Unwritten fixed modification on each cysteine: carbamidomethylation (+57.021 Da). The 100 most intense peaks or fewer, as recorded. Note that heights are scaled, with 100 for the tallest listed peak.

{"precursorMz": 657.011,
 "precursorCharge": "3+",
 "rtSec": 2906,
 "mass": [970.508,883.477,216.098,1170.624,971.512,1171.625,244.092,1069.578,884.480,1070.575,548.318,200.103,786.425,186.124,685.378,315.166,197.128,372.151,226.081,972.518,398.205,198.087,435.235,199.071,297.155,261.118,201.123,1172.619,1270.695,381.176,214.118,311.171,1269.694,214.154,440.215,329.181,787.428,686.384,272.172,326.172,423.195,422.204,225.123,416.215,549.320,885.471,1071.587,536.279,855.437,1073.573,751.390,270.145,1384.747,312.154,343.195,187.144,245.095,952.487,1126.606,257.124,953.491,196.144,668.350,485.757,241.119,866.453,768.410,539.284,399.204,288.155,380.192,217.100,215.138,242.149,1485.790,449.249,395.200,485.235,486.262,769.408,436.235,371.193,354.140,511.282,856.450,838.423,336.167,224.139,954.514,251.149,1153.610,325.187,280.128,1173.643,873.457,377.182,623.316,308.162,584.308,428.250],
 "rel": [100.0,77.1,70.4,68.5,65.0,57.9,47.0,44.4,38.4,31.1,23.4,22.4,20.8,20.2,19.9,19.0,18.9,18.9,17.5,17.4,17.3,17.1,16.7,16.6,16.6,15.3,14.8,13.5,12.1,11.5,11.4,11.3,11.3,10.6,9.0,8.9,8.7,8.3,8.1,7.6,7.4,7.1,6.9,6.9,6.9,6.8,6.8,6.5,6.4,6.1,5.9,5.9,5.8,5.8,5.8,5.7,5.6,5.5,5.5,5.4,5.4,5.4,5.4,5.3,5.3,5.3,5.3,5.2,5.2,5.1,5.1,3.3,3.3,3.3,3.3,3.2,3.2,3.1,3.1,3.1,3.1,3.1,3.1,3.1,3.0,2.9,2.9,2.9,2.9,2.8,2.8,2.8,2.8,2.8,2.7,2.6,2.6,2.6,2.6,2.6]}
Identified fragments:
186.124  int. NV-CO
187.144  int. LT-CO
197.128  int. LT-H2O
200.103  int. AQ
201.123  int. VT
214.118  int. NV
214.154  int. QL-CO
215.138  int. LT
216.098  a3
217.100  a3 iso1
226.081  b3-H2O
242.149  int. QL
244.092  b3
245.095  b3 iso1
251.149  int. HL
257.124  int. GAQ
270.145  int. TVS-H2O
272.172  y2
288.155  int. TVS
297.155  int. TNV-H2O
311.171  int. LTN-H2O
315.166  int. TNV
329.181  int. LTN
336.167  int. PTH
343.195  y5 2+
354.140  b4-H2O
372.151  b4
416.215  int. TNVT
428.250  int. LTNV
435.235  y3
436.235  y3 iso1
449.249  int. PTHL
485.235  b5
485.757  y8 2+
486.262  y8 2+ iso1
548.318  y4
549.320  y4 iso1
668.350  y5-NH3
685.378  y5
686.384  y5 iso1
768.410  y6-H2O
769.408  y6-H2O iso1
786.425  y6
787.428  y6 iso1
866.453  y7-NH3
883.477  y7
884.480  y7 iso1
970.508  y8
971.512  y8 iso1
972.518  y8 iso2
1069.578  y9
1070.575  y9 iso1
1071.587  y9 iso2
1170.624  y10
1171.625  y10 iso1
1172.619  y10 iso2
1269.694  y11
1270.695  y11 iso1
Proposed sequence: DGAQLTNVTVSPTHLYRP - confident
Bond coverage: 13 of 17; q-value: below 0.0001; Protein match: Uncharacterized protein (LMXM_08_29_1000, E9ALX2); Residues: 611-628; Species: Leishmania mexicana; Observed mass: 1968.011 Da; Residues whose order the peaks leave open: D1-A3, T6-N7, R17-P18

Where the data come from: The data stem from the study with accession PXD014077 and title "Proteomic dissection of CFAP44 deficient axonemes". Sample source (organism): Leishmania mexicana MHOM/GT/2001/U1103. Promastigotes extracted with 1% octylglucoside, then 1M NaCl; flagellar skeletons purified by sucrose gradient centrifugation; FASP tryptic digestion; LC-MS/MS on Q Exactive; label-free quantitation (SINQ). Sample conditions: strain: MHOM/GT/2001/U1103 Cas9 T7; material: flagellar skeletons (axonemes) of promastigotes; genotype: parental (Cas9 T7); extract: detergent- and salt-insoluble flagellar skeleton fraction. Protein cleavage by trypsin. Spectra were acquired by HCD fragmentation; the instrument was Q Exactive.